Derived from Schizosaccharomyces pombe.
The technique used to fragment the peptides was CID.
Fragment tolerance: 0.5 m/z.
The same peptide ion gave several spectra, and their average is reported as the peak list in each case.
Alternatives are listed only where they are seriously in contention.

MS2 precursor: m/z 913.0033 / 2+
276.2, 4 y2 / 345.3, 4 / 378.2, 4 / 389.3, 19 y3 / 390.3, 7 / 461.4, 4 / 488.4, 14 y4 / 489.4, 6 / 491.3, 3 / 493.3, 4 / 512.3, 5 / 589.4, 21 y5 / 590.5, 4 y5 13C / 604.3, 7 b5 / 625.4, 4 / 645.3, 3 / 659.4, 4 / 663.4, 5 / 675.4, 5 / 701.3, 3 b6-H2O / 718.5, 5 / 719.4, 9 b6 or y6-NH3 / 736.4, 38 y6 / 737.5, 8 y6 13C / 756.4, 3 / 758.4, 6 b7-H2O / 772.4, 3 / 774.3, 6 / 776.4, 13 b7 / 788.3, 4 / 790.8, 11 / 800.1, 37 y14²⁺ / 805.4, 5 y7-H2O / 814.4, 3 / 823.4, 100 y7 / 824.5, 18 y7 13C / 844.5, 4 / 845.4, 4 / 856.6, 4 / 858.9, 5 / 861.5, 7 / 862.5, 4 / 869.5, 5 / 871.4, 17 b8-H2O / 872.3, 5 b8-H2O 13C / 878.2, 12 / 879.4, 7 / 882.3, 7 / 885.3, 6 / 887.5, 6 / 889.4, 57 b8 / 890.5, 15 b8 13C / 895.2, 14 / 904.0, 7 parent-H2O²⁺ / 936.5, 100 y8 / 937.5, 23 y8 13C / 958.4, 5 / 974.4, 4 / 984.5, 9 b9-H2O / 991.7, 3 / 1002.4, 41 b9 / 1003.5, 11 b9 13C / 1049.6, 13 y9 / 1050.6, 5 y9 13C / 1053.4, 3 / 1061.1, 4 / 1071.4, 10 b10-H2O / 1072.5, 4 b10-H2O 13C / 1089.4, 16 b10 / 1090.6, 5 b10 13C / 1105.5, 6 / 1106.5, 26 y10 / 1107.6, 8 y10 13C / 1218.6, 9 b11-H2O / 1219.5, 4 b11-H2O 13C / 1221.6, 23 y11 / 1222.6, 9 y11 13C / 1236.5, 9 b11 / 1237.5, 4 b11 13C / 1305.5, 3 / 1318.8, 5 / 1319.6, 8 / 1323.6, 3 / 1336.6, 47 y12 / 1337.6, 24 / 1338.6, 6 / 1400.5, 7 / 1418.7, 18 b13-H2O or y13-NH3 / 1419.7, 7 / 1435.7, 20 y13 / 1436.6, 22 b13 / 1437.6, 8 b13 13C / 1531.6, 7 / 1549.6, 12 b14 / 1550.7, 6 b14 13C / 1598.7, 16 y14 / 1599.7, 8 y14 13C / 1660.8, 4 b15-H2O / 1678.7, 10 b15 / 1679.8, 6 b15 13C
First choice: IIYVDDGILSFTVIEK 99%
Mods: none; Formula: C86H137N17O26; Calculated monoisotopic mass: 1823.9921 Da; Residues the ladder does not order: none